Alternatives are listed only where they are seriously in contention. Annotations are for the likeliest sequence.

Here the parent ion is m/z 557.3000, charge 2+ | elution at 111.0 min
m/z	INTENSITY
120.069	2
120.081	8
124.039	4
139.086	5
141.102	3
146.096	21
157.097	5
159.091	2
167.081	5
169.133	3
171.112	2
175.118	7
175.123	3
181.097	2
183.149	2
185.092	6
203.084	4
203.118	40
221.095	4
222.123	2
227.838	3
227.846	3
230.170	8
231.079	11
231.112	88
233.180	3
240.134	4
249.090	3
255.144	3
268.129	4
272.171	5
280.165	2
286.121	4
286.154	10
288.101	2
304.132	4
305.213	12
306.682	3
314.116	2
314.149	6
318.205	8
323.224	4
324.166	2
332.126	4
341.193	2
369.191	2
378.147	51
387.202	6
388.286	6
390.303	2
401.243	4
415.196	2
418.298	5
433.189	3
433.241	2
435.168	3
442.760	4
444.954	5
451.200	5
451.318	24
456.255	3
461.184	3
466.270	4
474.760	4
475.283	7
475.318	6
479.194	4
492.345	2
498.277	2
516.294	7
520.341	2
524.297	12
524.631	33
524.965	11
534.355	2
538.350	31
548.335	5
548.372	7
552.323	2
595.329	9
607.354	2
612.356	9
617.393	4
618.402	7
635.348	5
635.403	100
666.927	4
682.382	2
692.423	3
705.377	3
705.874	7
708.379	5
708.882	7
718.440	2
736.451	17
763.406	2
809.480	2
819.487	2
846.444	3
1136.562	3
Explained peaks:
y1 +K[+304.2071] 451.318
y4 +GDL 736.451
b2 +[+42.0106]-MG 231.079
b3 +F 378.147
b4 +G 435.168
y4-H2O 718.440
a2 203.084
Imm-F 120.081
intact tag 305.213
Peptide: [+42.0106]-MGFGDLK[+304.2071]
Probability: 0.90
Modifications: acetylation on the N-terminus and a TMTpro tag on K7
Molecular formula: C44[13C]7H81N9[15N]2O14S
Calculated monoisotopic mass: 1112.5861 Da
Bonds covered: 4 of 6
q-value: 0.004
Organism: Homo sapiens
Order not shown by the fragments: M1-G2, D5-L6

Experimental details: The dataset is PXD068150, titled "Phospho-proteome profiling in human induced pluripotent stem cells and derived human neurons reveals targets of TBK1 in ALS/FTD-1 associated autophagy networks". organism=Homo sapiens. Sample conditions: method: TMTpro 18-plex, Orbitrap HCD MS2. Protease for the digest: trypsin. Spectra were acquired by HCD fragmentation.